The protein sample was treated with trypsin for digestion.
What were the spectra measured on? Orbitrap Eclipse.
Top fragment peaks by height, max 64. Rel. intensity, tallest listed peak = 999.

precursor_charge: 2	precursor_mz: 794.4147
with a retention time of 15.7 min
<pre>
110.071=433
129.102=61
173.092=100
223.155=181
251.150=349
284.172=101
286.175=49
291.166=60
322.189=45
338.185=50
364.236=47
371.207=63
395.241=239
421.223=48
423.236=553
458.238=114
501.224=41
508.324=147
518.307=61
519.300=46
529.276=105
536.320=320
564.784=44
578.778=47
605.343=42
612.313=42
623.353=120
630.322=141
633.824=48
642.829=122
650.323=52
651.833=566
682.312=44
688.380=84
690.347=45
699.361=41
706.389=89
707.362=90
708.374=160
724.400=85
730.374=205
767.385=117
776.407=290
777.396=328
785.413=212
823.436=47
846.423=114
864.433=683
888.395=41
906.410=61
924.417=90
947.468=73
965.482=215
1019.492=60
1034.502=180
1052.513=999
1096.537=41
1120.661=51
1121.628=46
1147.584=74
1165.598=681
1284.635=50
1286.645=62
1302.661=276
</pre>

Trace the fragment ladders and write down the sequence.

Precursor at m/z 794.4147 and 2+, hence neutral mass 1586.815 Da.

y series read C-terminus first; origin at water plus a proton (19.018):
y2 284.172: +265.154 = perhaps H + K (order unknown)
y3 371.207: +87.035 = S
y4 458.238: +87.031 = S
y5 529.276: +71.038 = A
y6 630.322: +101.046 = T
y7 767.385: +137.063 = H
y8 864.433: +97.048 = P
y9 965.482: +101.049 = T
y10 1052.513: +87.031 = S
y11 1165.598: +113.085 = L/I
y12 1302.661: +137.063 = H
MH+ - last y ion: 285.16 = perhaps E + R, or V + W (order unknown)

b series from the N-terminal end, starting value H+ (1.007):
b2 173.092: +172.085 = perhaps A + T (order unknown)
b3 286.175: +113.083 = L/I
b4 423.236: +137.061 = H
b5 536.320: +113.084 = L/I
b6 623.353: +87.033 = S
b7 724.400: +101.047 = T

Together the steps give [gap 172.085]LHLSTPHTASS[gap 265.154], with each open stretch written as its mass. Read L as L or I.

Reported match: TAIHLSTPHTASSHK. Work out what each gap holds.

Gap 172.085 -> TA (172.085)
Gap 265.154 -> HK (265.154)
Its calculated mass is 1586.817 Da, and the precursor gives 1586.815.

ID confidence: 99%
Peaks accounted for:
1052.51,y10
864.43,y8
1165.60,y11
651.83,y12^2+
423.24,b4
110.07,imm H
251.15,internal IH
536.32,b5
1302.66,y12
395.24,a4
965.48,y9
785.41,p-18^2+
223.16,internal IH-28
1034.50,y10-18
708.37,y13^2+
508.32,a5
630.32,y6
642.83,y12-18^2+
623.35,b6
767.39,y7
846.42,y8-18
458.24,y4
529.28,y5
284.17,y2
173.09,b2
706.39,b7-18
724.40,b7
1147.58,y11-18
947.47,y9-18
371.21,y3
1286.65,b13-18
129.10,y1-18
518.31,b5-18
338.19,internal HLS
1284.64,y12-18
286.18,b3
364.24,internal IHL
322.19,internal AIH
612.31,y6-18
605.34,b6-18